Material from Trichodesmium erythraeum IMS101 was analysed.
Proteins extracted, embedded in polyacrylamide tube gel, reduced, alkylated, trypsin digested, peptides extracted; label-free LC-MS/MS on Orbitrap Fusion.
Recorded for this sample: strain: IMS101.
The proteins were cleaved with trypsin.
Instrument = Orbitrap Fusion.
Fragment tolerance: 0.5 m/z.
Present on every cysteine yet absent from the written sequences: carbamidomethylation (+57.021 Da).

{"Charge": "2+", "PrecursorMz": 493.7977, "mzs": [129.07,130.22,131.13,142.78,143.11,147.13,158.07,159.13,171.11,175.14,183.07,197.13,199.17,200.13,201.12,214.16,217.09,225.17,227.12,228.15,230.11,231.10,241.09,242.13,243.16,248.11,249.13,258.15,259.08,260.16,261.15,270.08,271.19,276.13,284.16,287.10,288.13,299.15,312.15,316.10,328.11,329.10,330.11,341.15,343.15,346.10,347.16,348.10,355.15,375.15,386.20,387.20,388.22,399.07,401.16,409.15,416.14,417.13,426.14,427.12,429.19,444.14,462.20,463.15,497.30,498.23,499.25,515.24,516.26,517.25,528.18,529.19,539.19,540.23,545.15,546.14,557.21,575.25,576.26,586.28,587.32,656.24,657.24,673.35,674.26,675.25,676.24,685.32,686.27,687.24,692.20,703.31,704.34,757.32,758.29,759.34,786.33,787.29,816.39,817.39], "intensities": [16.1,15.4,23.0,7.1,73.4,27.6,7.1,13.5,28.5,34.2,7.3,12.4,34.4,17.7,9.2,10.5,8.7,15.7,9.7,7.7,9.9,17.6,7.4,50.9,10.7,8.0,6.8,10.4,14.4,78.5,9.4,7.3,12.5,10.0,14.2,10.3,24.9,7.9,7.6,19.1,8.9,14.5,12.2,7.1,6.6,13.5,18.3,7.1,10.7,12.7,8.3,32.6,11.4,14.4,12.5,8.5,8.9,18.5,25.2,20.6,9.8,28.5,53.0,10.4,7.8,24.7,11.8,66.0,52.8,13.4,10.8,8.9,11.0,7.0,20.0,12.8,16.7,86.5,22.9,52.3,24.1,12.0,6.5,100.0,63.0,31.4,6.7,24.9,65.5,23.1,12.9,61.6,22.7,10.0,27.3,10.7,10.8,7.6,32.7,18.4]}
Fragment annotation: 575.25 is y5, 260.16 is y2, 143.11 is a2, 703.31 is y6, 462.20 is y4, 242.13 is y2-18, 816.39 is y7, 171.11 is b2, 147.13 is y1, 288.13 is y5^2, 685.32 is y6-18, 576.26 is y5 iso1, 704.34 is y6 iso1, 817.39 is y7 iso1, 129.07 is y1-18, 284.16 is b3, 375.15 is y3, 463.15 is y4 iso1, 497.30 is a5, 343.15 is y6-18^2
Sequence: GLIQISDIK
Probability correct: 0.99
Elemental formula: C44H79N11O14; Precursor error: +0.1 ppm; Bond coverage: 7 of 8; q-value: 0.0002; Taxon: Trichodesmium erythraeum; Precursor neutral mass: 985.581 Da